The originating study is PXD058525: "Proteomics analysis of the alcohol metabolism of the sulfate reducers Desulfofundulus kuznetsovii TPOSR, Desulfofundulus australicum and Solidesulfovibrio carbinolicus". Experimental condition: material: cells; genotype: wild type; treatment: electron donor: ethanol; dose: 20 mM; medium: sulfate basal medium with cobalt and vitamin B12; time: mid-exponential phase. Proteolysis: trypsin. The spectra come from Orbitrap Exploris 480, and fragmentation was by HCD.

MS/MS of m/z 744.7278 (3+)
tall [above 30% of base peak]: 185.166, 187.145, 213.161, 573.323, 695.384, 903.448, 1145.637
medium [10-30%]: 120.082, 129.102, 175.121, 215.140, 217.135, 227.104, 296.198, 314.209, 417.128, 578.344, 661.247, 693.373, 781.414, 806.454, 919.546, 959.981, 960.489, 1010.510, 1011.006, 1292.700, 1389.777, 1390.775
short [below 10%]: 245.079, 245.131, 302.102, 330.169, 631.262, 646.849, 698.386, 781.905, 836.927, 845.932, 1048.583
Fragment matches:
  175.121 y1 +R
  578.344 y4 +FQK
  693.373 y5 +D
  806.454 y6 +L
  919.546 y7 +I
  1048.583 y8 +E
  1145.637 y9 +P
  573.323 y9++
  1292.700 y10 +F
  646.849 y10++
  1389.777 y11 +P
  695.384 y11++
  781.414 y13++ +GD
  845.932 y14++ +E
  903.448 y15++ +D
  959.981 y16++ +I
  1010.510 y17++ +T
  213.161 b2 +VL
  314.209 b3 +T
  836.927 y14-H2O++
  296.198 b3-H2O
  185.166 a2
  187.145 int. LT-CO
  215.140 int. LT
  217.135 int. PF-CO
  227.104 int. PE
  245.079 int. DE
  245.131 int. PF
  302.102 int. DEG
  330.169 int. TID
  417.128 int. DEGD
  120.082 Imm-F
  960.489 y16++ iso1
  1011.006 y17++ iso1
  1390.775 y11 iso1
Match: VLTIDEGDPFPEILDFQKR (confidence 99%)
Chemical formula: C102H158N24O32 | Mass error: +6.3 ppm | Intensity explained: 95% | Backbone bonds with an ion: 14 of 18 | Observed mass: 2231.162 Da